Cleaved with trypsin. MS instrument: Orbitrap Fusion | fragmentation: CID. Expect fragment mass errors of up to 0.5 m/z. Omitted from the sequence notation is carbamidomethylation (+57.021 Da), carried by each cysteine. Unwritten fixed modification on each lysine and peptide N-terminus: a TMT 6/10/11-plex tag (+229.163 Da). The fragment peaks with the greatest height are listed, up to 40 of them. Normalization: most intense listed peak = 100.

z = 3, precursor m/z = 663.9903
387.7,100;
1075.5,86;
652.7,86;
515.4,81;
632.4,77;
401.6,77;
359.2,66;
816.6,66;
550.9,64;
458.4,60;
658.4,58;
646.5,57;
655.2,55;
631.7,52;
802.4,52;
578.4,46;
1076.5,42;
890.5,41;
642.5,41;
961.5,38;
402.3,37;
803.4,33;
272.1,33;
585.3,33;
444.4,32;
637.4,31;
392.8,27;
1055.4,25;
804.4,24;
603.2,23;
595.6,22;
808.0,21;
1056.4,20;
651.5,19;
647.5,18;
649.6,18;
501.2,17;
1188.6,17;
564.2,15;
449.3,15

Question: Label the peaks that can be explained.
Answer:
  1075.5 y10
  515.4 b7^2
  401.6 b5^2
  359.2 y3
  816.6 b13^2
  550.9 b8^2
  458.4 b6^2
  658.4 parent-H2O^3
  802.4 b5
  578.4 b3
  1076.5 y10 iso1
  890.5 y8
  642.5 b10-H2O^2
  961.5 y9
  803.4 y7
  392.8 b5-H2O^2
  651.5 b10^2
  1188.6 y11
  449.3 b6-H2O^2

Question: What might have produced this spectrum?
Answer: SFNSHINASNNSEPSR
Estimated confidence: 0.99

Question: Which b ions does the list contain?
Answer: b3, b5, b6, b7, b8, b10 and b13.

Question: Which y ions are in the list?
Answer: y3, y7, y8, y9, y10 and y11.

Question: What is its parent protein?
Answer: Serine/threonine-protein kinase greatwall (MASTL, Q96GX5), residues 657 to 672.